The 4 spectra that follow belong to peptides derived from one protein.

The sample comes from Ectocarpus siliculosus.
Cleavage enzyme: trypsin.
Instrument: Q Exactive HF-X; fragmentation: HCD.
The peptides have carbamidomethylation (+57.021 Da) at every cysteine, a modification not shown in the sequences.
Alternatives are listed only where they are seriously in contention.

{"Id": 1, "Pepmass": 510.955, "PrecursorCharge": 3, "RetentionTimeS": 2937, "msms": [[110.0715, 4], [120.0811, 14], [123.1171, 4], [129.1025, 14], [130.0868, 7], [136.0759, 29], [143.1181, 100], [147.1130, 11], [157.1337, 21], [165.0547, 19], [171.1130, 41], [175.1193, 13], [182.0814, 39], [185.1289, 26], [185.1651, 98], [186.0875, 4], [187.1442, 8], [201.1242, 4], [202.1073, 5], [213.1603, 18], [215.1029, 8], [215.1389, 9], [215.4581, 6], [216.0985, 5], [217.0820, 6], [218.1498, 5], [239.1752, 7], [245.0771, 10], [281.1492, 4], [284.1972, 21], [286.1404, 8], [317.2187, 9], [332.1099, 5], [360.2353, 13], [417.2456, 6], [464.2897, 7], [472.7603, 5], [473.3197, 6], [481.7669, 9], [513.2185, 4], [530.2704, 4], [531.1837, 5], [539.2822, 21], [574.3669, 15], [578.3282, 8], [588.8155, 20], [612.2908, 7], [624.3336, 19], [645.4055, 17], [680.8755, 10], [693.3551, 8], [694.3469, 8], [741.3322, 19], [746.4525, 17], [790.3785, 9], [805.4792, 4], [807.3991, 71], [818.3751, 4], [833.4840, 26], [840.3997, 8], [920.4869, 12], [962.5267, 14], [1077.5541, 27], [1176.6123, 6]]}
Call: GILAVDESTATIGKR (very strong)
Fragment assignments:
143.1181,a2
171.1130,b2
1077.5541,y10
185.1289,LA internal
833.4840,y8
539.2822,y10++
157.1337,LA-CO internal
284.1972,b3
588.8155,y11++
624.3336,y12++
746.4525,y7
645.4055,y6
574.3669,y5
962.5267,y9
360.2353,y3
175.1193,y1
245.0771,DE internal
680.8755,y13++
481.7669,y9++
215.1389,TI internal
215.1029,VD internal
187.1442,TI-CO internal
286.1404,AVD internal
217.0820,ES internal
473.3197,y4
417.2456,y8++
1176.6123,y11
472.7603,y9-H2O++
332.1099,DES internal
530.2704,y10-H2O++
Apparently also in the isolation window: VINDNFGIK, 2+, precursor 510.28. Ions: y1 147.1130, b2 213.1603, y3 317.2187, y4 464.2897, y5 578.3282, y6 693.3551, y7 807.3991, y8 920.4869

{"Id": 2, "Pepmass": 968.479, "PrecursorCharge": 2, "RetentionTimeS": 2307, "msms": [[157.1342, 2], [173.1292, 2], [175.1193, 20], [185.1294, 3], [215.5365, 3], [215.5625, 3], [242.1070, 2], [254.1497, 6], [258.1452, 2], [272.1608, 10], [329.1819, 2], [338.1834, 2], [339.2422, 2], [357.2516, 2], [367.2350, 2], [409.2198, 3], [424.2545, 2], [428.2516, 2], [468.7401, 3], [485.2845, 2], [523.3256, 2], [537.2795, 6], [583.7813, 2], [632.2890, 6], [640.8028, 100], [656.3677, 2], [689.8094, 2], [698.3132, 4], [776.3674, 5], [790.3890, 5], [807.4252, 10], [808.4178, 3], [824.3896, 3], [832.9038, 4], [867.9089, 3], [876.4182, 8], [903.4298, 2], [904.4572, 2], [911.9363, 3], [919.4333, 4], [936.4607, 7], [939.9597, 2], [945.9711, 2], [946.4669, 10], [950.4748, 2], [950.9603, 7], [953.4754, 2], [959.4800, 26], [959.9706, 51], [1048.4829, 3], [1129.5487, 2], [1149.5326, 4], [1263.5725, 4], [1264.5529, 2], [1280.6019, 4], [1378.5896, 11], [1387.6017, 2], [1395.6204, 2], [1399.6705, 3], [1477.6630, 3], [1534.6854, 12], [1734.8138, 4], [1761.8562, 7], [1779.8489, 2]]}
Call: LASIGVDNTEENRQAYR (very strong)
Fragment assignments:
640.8028,y10++
959.9706,p-NH3++
959.4800,p-H2O++
175.1193,y1
1534.6854,y13-NH3
1378.5896,y11-NH3
272.1608,b3
807.4252,y6
876.4182,y15++
1761.8562,b16
936.4607,y7
537.2795,y4
632.2890,y10-NH3++
254.1497,b3-H2O
776.3674,y13++
790.3890,y6-NH3
832.9038,y14++
698.3132,y11++
919.4333,y7-NH3
1263.5725,y10-NH3
1734.8138,y15-NH3
1280.6019,y10
1149.5326,y9-NH3
185.1294,b2
1048.4829,y8-NH3
409.2198,y3
867.9089,y15-NH3++
1477.6630,y12-NH3
824.3896,y14-NH3++
911.9363,y16++
1399.6705,b13
367.2350,b4-H2O
157.1342,a2
338.1834,y2
656.3677,b7
689.8094,y11-NH3++
583.7813,y9++
1129.5487,b11
523.3256,b6-H2O
258.1452,SIG internal
329.1819,ASIG internal
424.2545,b5-H2O
903.4298,y16-NH3++
1395.6204,y11

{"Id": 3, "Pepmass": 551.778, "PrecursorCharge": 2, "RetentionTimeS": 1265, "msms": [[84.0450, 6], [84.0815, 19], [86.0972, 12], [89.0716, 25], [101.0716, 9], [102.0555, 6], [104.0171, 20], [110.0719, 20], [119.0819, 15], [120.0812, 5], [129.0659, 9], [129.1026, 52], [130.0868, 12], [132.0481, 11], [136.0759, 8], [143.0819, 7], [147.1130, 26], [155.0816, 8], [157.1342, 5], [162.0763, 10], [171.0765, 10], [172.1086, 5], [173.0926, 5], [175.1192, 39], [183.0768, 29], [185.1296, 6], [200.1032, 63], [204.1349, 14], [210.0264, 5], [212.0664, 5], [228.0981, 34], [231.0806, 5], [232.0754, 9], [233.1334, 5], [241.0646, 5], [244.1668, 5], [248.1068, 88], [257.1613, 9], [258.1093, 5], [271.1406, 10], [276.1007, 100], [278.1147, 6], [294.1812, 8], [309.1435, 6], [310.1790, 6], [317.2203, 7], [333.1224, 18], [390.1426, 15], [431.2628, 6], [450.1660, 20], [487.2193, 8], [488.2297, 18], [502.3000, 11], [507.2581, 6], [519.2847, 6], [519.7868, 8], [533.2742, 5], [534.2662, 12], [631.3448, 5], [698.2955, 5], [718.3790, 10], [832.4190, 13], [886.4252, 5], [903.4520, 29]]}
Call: AQANSEANLGK (very strong)
Fragment assignments:
200.1032,b2
129.1026,y1-H2O
183.0768,b2-NH3
903.4520,y9
147.1130,y1
84.0815,K-NH3 immonium
204.1349,y2
832.4190,y8
130.0868,y1-NH3
86.0972,L/I immonium
502.3000,y5
271.1406,b3
718.3790,y7
101.0716,Q immonium
317.2203,y3
507.2581,y10-H2O++
431.2628,y4
84.0450,E-H2O immonium
102.0555,E immonium
631.3448,y6
172.1086,a2
886.4252,y9-NH3

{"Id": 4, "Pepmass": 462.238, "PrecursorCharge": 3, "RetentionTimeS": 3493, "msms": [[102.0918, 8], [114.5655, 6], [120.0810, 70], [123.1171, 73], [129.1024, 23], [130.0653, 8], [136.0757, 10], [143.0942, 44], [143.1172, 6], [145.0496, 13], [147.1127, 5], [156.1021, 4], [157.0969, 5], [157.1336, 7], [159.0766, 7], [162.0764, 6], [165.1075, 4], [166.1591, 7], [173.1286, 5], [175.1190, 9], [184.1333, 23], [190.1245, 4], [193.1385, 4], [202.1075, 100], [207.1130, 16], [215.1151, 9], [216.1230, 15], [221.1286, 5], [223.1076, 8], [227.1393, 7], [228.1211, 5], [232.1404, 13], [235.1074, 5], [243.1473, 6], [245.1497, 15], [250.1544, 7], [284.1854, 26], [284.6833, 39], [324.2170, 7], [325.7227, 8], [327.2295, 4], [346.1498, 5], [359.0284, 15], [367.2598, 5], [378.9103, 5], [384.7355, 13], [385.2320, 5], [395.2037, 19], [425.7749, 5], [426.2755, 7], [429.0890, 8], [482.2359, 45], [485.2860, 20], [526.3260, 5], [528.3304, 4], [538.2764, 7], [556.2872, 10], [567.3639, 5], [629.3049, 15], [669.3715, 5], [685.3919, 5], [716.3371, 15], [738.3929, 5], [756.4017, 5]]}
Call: KGPWSLSFSYGR (very strong)
Fragment assignments:
120.0810,F immonium
482.2359,y4
395.2037,y3
629.3049,y5
716.3371,y6
232.1404,y2
556.2872,b5
136.0757,Y immonium
215.1151,y2-NH3
175.1190,y1
538.2764,b5-H2O
756.4017,b7
669.3715,b6
738.3929,b7-H2O

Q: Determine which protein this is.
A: Fructose-bisphosphate aldolase (FBA1, D7FNZ9).

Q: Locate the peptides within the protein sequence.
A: GILAVDESTATIGKR (63-77), LASIGVDNTEENRQAYR (78-94), KGPWSLSFSYGR (328-339), AQANSEANLGK (367-377).

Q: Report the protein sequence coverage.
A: 14%, that is 55 of 397 residues.